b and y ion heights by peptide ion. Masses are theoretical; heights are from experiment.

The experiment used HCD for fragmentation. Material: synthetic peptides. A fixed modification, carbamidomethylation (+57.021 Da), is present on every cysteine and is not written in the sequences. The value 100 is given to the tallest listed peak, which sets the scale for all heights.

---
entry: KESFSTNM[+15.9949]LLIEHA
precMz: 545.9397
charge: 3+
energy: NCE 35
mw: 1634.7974
mz: [227.114,582.325,469.241,794.368,356.156,471.205,695.409,941.403,579.277,492.245,680.325,258.145,1054.487,345.177]
RelativeIntensity: [100,74,70,42,39,28,28,15,14,14,13,10,6,5]
label: ["y2","y5","y4","b7","y3","b8²⁺","y6","b8","b5","b4","b6","b2","b9","b3"]

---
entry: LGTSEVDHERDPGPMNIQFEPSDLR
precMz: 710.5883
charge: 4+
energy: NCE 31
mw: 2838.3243
mz: [868.389,587.304,587.315,863.426,288.203,924.931,988.960,294.161,811.367,716.357,991.484,579.262,697.321,490.262,175.119,1239.560,1062.494,171.113,1127.016,1127.021,620.284,745.847,723.856,616.956,702.330,403.230,909.421,272.160,488.235,675.330,432.217,497.567,245.635,446.209]
RelativeIntensity: [100,89,89,55,38,30,28,23,22,22,14,11,10,7,7,6,6,6,4,4,4,4,4,4,3,2,2,2,2,1,1,1,1,1]
label: ["b16²⁺","b6","y5","y7","y2","b17²⁺","b18²⁺","y5²⁺","b15²⁺","y6","y8","b16³⁺","b13²⁺","y4","y1","b11","b19²⁺","b2","b20²⁺","y19²⁺","b11²⁺","b14²⁺","y12²⁺","b17³⁺","b7","y3","y24³⁺","b3","b5","y11²⁺","y7²⁺","b14³⁺","y4²⁺","b12³⁺"]

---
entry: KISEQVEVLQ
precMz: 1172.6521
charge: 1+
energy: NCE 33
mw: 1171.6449
mz: [913.499,814.430,685.388,1026.583,586.320,147.076,458.261,329.218,260.160,242.186]
RelativeIntensity: [100,87,58,57,26,15,11,10,9,3]
label: ["b8","b7","b6","b9","b5","y1","b4","b3","y2","b2"]

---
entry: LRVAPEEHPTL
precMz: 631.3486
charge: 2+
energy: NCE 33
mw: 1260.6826
mz: [932.495,795.436,330.202,466.751,666.393,233.150,467.261,565.801,574.807,440.298,515.277,822.399,270.192,992.505,596.304,398.222,893.436,369.261,132.102,537.351,269.179]
RelativeIntensity: [100,79,62,37,19,17,15,12,8,7,6,4,4,2,2,1,1,1,1,1,1]
label: ["b8","b7","y3","b8²⁺","b6","y2","y4","b10²⁺","y10²⁺","b4","b9²⁺","y7","b2","y9","y5","b7²⁺","y8","b3","y1","b5","b5²⁺"]

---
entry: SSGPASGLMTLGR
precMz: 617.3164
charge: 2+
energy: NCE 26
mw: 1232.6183
mz: [530.284,501.774,747.418,834.450,577.313,446.272,905.487,690.397,232.140,400.183,1059.562,487.215,1002.540,573.800,345.224,175.071,657.320,788.361,544.236,175.119,329.146,232.093,889.408,453.247,1146.594,417.729]
RelativeIntensity: [100,87,63,51,27,17,14,13,12,11,9,9,9,8,8,4,4,3,2,2,2,2,1,1,1,1]
label: ["y11²⁺","y10²⁺","y7","y8","y5","y4","y9","y6","y2","b5","y11","b6","y10","y12²⁺","y3","b2","b8","b9","b7","y1","b4","b3","b10","y9²⁺","y12","y8²⁺"]

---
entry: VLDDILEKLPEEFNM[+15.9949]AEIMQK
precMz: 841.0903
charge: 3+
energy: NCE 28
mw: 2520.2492
mz: [213.160,1155.056,983.487,443.214,1039.603,1482.660,741.834,980.454,556.298,406.212,719.376,926.945,798.424,648.339,862.423,147.113,275.171,519.296,1127.522,328.187,866.411,1097.542,901.948,926.519,1124.050,1256.565,564.265,669.382,1595.744,697.874,490.731,1211.598,1394.741,937.466,520.305]
RelativeIntensity: [100,97,82,72,63,58,49,45,42,40,38,31,31,30,30,29,28,27,26,25,24,23,22,21,19,17,17,16,15,13,13,12,9,9,9]
label: ["b2","y19²⁺","y16²⁺","b4","b9","y12","y12²⁺","y8","b5","y3","y6","y15²⁺","b7","y5","y14²⁺","y1","y2","y4","y9","b3","y7","y18²⁺","b15²⁺","b8","b19²⁺","y10","y9²⁺","b6","y13","b12²⁺","y8²⁺","y20²⁺","b12","b16²⁺","b9²⁺"]

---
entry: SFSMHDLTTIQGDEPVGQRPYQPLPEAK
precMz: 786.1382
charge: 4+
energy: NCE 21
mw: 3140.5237
mz: [790.433,940.979,1005.008,527.291,670.341,912.468,1020.445,854.954,631.298,692.373,1133.530,717.322,919.398,708.036,567.268,510.726,654.382,659.808,741.907,818.350,444.245,1562.679,627.655,1061.550,1261.588,235.108,570.305,218.150,663.862,969.815,940.804,1112.074,1433.637,741.718,1042.557,1318.610,147.113,608.648,599.833,945.504]
RelativeIntensity: [100,76,49,34,23,17,17,16,15,14,12,8,8,7,6,6,6,6,5,5,5,4,3,3,3,3,3,2,2,2,2,1,1,1,1,1,1,1,1,1]
label: ["y14²⁺","y17²⁺","y18²⁺","y14³⁺","y18³⁺","y16²⁺","b9","y15²⁺","b11²⁺","y12²⁺","b10","b13²⁺","b8","y19³⁺","b10²⁺","b9²⁺","y6","b12²⁺","y13²⁺","b7","y4","b14","y17³⁺","y19²⁺","b11","b2","y15³⁺","y2","y11²⁺","y26³⁺","y25³⁺","y20²⁺","b13","y20³⁺","y9","b12","y1","y16³⁺","y10²⁺","y8"]

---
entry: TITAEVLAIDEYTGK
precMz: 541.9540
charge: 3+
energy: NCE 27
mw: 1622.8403
mz: [712.315,896.436,215.139,615.335,825.399,413.203,516.266,728.419,1009.520,147.113,305.182,448.722]
RelativeIntensity: [100,93,93,91,82,47,46,34,30,25,18,15]
label: ["y6","y8","b2","b6","y7","y7²⁺","b5","b7","y9","y1","y3","y8²⁺"]

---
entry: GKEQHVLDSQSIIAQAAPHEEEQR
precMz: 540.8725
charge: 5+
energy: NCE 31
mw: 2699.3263
mz: [633.297,605.297,924.417,462.712,689.839,533.749,597.779,561.781,661.839,414.186,498.231,303.178,315.166,175.119,1066.491,995.454,561.263,454.235,432.220,679.352,827.364,792.436,580.284,718.381,907.463,186.124,460.229,403.867,443.225]
RelativeIntensity: [100,81,65,58,41,37,32,30,23,22,18,17,15,14,13,13,11,10,10,10,9,9,9,6,5,5,4,4,4]
label: ["y11²⁺","b11²⁺","y7","y7²⁺","y12²⁺","y9²⁺","y10²⁺","b10²⁺","b12²⁺","y6²⁺","y8²⁺","y2","b3","y1","y9","y8","y4","b8²⁺","y3","b6","y6","b7","b5","b13²⁺","b8","b2","y12³⁺","b11³⁺","b4"]

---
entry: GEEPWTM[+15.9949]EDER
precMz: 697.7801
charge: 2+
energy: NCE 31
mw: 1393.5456
mz: [540.227,796.314,187.071,304.162,1079.446,982.393,695.266,548.231,491.700,175.119,316.114,419.188,1208.489,398.661,604.748,413.167,599.246,700.294]
RelativeIntensity: [100,50,47,46,43,23,19,10,8,7,6,5,3,2,2,2,2,1]
label: ["y8²⁺","y6","b2","y2","y8","y7","y5","y4","y7²⁺","y1","b3","y3","y9","y6²⁺","y9²⁺","b4","b5","b6"]

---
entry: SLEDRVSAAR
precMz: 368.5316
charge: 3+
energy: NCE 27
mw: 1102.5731
mz: [452.236,387.714,508.778,330.201,404.225,201.123,175.119,503.294,317.193,601.294,246.156]
RelativeIntensity: [100,17,13,10,5,5,5,3,1,1,1]
label: ["y8²⁺","y7²⁺","y9²⁺","y6²⁺","y4","b2","y1","y5","y3","b5","y2"]

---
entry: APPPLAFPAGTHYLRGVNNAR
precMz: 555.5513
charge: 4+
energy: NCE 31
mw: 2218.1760
mz: [763.403,509.271,684.369,547.324,679.358,714.876,169.097,652.018,694.392,531.794,872.456,600.323,558.294,836.937,400.551,476.287,175.119,873.478,650.847,453.241,434.234,266.150,450.262,619.667,928.998,977.524,549.632,476.920,630.332,474.242,581.973,363.203,717.382]
RelativeIntensity: [100,91,56,35,31,28,21,19,16,15,14,13,12,10,9,7,6,6,6,5,4,4,4,4,4,4,3,3,3,2,2,2,2]
label: ["y14²⁺","y14³⁺","y19³⁺","b6","y12²⁺","y13²⁺","b2","y18³⁺","b7","y9²⁺","y16²⁺","y10²⁺","y15³⁺","y15²⁺","y10³⁺","b5","y1","b17²⁺","y11²⁺","y12³⁺","y11³⁺","b3","y8²⁺","y17³⁺","y17²⁺","y18²⁺","b16³⁺","y13³⁺","y6","y4","y16³⁺","b4","b14²⁺"]